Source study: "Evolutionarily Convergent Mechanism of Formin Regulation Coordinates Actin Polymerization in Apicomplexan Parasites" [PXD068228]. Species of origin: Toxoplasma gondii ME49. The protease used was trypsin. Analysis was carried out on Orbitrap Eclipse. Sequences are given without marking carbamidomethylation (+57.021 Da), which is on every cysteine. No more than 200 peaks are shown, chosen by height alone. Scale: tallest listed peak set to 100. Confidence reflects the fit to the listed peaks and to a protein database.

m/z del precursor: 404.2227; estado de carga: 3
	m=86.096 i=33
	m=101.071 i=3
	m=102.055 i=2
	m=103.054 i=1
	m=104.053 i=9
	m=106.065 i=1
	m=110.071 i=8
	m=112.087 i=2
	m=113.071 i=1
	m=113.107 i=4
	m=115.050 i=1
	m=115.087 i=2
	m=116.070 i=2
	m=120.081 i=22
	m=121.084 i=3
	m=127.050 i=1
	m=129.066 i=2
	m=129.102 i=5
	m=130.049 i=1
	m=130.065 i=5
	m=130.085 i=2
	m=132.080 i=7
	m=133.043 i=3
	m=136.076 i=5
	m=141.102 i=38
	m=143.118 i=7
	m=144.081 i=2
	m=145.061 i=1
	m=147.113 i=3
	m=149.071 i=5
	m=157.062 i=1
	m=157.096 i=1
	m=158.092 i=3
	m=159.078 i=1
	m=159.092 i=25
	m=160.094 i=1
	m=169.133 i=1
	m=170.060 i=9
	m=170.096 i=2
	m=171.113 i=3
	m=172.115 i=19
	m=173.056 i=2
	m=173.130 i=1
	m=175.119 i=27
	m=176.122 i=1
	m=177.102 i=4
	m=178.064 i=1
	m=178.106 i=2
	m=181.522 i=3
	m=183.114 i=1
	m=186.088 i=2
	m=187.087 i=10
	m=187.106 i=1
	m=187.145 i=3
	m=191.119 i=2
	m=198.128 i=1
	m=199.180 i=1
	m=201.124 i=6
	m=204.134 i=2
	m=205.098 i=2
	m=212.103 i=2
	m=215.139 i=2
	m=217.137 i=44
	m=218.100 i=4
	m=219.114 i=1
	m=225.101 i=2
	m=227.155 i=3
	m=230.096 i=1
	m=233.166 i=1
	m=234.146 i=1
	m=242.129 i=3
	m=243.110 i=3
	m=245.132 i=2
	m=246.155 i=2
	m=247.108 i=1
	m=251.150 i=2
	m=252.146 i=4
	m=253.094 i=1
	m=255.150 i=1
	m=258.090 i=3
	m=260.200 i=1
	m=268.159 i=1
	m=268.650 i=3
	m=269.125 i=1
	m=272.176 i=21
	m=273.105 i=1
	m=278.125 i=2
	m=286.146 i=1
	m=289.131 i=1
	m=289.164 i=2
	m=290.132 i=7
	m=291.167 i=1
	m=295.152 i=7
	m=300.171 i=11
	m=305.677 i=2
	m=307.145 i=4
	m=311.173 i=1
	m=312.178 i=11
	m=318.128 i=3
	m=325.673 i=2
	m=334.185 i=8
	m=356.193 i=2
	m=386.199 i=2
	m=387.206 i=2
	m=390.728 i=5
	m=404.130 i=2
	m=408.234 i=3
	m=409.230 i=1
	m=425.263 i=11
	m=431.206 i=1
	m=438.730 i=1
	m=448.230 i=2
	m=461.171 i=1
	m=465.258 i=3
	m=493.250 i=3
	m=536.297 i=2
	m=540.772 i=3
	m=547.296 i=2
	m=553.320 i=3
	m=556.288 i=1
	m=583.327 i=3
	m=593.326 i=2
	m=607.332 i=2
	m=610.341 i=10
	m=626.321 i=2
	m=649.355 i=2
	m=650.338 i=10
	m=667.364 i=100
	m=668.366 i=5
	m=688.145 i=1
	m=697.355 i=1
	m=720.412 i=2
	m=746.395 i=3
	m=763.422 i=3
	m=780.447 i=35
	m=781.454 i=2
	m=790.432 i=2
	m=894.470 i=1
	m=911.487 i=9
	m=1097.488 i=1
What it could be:
* LWMIGGQLHR (confidence 0.99)
Elemental formula: C55H87N17O12S
Monoisotopic mass: 1209.6441 Da
Error: +1.8 ppm
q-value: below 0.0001
From protein: U5 snRNP-associated subunit, putative (TGME49_205220, S8F2L2)
Residues: 777-786
Observed mass: 1209.646 Da
Residues the ladder does not order: L1-W2
Identified fragments: y1 175.12; y2 312.18; y3 425.26; y4 553.32; y5 610.34; y5(2+) 305.68; y6 667.36; y6(2+) 334.19; y7 780.45; y7(2+) 390.73; y8 911.49; b2 300.17; y1-NH3 158.09; y2-NH3 295.15; y3-NH3 408.23; y4-NH3 536.30; y4-NH3(2+) 268.65; y6-NH3 650.34; y6-NH3(2+) 325.67; y7-NH3 763.42; y8-NH3 894.47; y9-NH3(2+) 540.77; a2 272.18; int(GG) 115.05; int(IG-CO) 143.12; int(IG) 171.11; int(GQ) 186.09; int(MI-CO) 217.14; int(GGQ) 243.11; int(MI) 245.13; int(LH) 251.15; int(WM-CO) 290.13; int(WM) 318.13; int(IGGQ) 356.19; immonium L/I 86.10; immonium Q 101.07; immonium M 104.05; immonium H 110.07; immonium R-NH3 112.09; immonium W 159.09; immonium W iso1 160.09; y1 iso1 176.12; y6 iso1 668.37; y7 iso1 781.45